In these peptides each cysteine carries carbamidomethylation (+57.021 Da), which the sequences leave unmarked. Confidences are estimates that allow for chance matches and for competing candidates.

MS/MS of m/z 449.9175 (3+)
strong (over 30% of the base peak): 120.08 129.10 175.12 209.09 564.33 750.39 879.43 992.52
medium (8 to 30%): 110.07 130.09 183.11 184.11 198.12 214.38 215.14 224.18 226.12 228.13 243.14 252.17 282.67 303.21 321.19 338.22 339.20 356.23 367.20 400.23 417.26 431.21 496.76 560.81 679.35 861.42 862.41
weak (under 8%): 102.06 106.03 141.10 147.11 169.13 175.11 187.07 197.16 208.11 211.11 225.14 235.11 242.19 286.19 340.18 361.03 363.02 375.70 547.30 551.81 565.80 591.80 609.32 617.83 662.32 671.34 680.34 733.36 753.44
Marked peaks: y1 (175.12); y2 (303.21); y3 (417.26); y4 (564.33); y4(2+) (282.67); y5 (679.35); y5(2+) (340.18); y6 (750.39); y6(2+) (375.70); y7 (879.43); y8 (992.52); y8(2+) (496.76); y9(2+) (560.81); y10(2+) (617.83); b2 (228.13); b3 (356.23); y2-17 (286.19); y3-17 (400.23); y4-17 (547.30); y5-17 (662.32); y6-17 (733.36); y7-18 (861.42); y7-17 (862.41); y7-18(2+) (431.21); y9-18(2+) (551.81); y10-17(2+) (609.32); b2-17 (211.11); b3-18 (338.22); b3-17 (339.20); int. KL (242.19); imm. E (102.06); imm. F (120.08)
Hits:
1. INKLEADFNKR [99%]
Mods: none
Calculated mass: 1346.7306 Da
Precursor error: +0.0 ppm
Intensity explained: 60%
Protein match: C-type lectin domain-containing protein (DPMN_100975, A0A9D4LGP6)
Protein positions: 334-344
Taxon: Dreissena polymorpha
Measured neutral mass: 1346.731 Da
Order taken from the database: none

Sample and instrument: The biological material was derived from Dreissena polymorpha. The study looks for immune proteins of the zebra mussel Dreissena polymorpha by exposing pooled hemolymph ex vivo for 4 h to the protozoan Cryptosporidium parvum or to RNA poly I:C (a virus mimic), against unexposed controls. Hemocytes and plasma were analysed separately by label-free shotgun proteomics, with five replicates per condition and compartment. The peptides result from digestion with trypsin. Instrument of acquisition: Q Exactive HF.